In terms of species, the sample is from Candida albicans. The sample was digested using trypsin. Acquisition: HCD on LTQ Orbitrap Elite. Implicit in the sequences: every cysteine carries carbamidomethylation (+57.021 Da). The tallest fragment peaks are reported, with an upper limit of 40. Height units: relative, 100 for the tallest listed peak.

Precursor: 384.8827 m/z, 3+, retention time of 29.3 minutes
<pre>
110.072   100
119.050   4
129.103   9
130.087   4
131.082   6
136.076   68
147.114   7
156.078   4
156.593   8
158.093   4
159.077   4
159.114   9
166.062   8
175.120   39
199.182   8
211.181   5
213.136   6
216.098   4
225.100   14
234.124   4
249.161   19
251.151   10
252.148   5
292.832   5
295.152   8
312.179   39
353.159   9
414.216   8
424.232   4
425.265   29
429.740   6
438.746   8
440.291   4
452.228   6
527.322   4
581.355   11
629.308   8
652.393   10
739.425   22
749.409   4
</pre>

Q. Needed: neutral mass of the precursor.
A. By the relation M = (m/z − 1.00728) × 3, M is 1151.626 Da.

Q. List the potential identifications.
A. YIHSAGVIHR
Estimated confidence: 99%

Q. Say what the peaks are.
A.
  110.072 H immonium
  131.082 int(SA-CO)
  136.076 Y immonium
  156.593 y2^2+
  158.093 y1-NH3
  159.077 int(SA)
  175.120 y1
  213.136 y3^2+
  216.098 int(SAG)
  225.100 int(HS)
  249.161 a2
  251.151 int(IH)
  292.832 y8^3+
  295.152 y2-NH3
  312.179 y2
  353.159 int(HSAG)
  414.216 b3
  425.265 y3
  429.740 y8-H2O^2+
  438.746 y8^2+
  581.355 y5
  629.308 b6
  652.393 y6
  739.425 y7